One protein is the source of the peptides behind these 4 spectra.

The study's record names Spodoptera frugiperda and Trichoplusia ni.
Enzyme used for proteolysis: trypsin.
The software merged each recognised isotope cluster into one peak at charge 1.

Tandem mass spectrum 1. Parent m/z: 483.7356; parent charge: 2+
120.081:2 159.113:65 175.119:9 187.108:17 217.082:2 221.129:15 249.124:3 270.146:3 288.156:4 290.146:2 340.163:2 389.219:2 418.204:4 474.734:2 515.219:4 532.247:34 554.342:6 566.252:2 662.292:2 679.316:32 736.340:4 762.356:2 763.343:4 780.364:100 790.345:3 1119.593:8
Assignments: 120.08 imm(F) | 159.11 a_2 | 175.12 y_1 | 187.11 b_2 | 221.13 internal TF-CO | 249.12 internal TF | 270.15 b_3-H2O | 288.16 b_3 | 290.15 y_2 | 340.16 y_5^2 | 418.20 y_3 | 474.73 precursor-H2O^2 | 515.22 y_4-NH3 | 532.25 y_4 | 662.29 y_5-NH3 | 679.32 y_5 | 762.36 y_6-H2O | 763.34 y_6-NH3 | 780.36 y_6
Rank 1: SVTFNQDR, probability 0.99

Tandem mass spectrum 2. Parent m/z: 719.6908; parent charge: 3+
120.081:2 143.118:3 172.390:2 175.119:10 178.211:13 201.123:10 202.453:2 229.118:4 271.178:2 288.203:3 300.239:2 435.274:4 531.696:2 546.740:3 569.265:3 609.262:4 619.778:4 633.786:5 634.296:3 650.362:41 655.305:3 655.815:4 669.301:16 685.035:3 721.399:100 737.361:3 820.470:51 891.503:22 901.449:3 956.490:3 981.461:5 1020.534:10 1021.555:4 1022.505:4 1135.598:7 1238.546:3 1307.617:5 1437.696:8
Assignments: 120.08 imm(F) | 175.12 y_1 | 201.12 a_2 | 229.12 b_2 | 271.18 y_2-NH3 | 288.20 y_2 | 435.27 y_3 | 569.27 b_10^2 | 609.26 b_5 | 633.79 b_11^2 | 650.36 y_5 | 669.30 b_12^2 | 721.40 y_6 | 737.36 b_6 | 820.47 y_7 | 891.50 y_8 | 1020.53 y_9 | 1022.51 b_9 | 1307.62 y_12
Rank 1: VEQHDKLGDDEAVASQFIR, probability 0.99

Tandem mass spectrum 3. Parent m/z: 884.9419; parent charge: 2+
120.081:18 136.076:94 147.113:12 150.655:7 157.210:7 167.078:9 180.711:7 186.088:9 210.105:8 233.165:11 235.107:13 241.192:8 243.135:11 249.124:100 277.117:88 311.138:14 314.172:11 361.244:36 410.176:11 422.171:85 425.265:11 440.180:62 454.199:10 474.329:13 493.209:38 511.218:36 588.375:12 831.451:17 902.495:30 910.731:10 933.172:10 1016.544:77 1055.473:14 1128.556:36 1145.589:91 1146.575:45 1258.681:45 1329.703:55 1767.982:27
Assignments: 120.08 imm(F) | 136.08 imm(Y) | 147.11 y_1 | 186.09 internal NA | 235.11 internal YA | 243.14 internal IE | 249.12 a_2 | 277.12 b_2 | 311.14 internal FY | 314.17 internal AIE | 361.24 y_3 | 422.17 b_3-H2O | 440.18 b_3 | 474.33 y_4 | 493.21 b_4-H2O | 511.22 b_4 | 588.38 y_5 | 831.45 y_7 | 902.50 y_8 | 1016.54 y_9 | 1128.56 y_10-NH3 | 1145.59 y_10 | 1258.68 y_11 | 1329.70 y_12
Rank 1: EFYAIENANENITLK, probability 0.99

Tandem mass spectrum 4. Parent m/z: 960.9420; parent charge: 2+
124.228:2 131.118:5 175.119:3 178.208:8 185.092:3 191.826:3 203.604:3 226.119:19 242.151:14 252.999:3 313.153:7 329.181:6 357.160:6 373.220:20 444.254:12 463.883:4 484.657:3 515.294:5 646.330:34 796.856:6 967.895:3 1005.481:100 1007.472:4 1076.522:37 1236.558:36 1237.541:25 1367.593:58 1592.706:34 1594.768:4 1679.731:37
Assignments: 175.12 y_1 | 185.09 internal SP | 226.12 internal PQ | 242.15 b_2 | 313.15 internal QSP | 329.18 b_3 | 357.16 internal PQM | 373.22 y_3 | 444.25 y_4 | 515.29 y_5 | 646.33 y_6 | 796.86 y_14^2 | 1005.48 y_9 | 1076.52 y_10 | 1236.56 y_11 | 1367.59 y_12 | 1592.71 y_14 | 1679.73 y_15
Rank 1: IQSPQMC(cam)APFDMAAPTR, probability 0.99

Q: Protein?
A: 1-phosphatidylinositol 4,5-bisphosphate phosphodiesterase gamma (LOC113505041, A0A7E5WSW5, Trichoplusia ni).

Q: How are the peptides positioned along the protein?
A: EFYAIENANENITLK (157-171), VEQHDKLGDDEAVASQFIR (251-269), IQSPQMCAPFDMAAPTR (885-901), SVTFNQDR (947-954).

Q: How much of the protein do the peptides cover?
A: covered=59; length=1201 residues; coverage=5%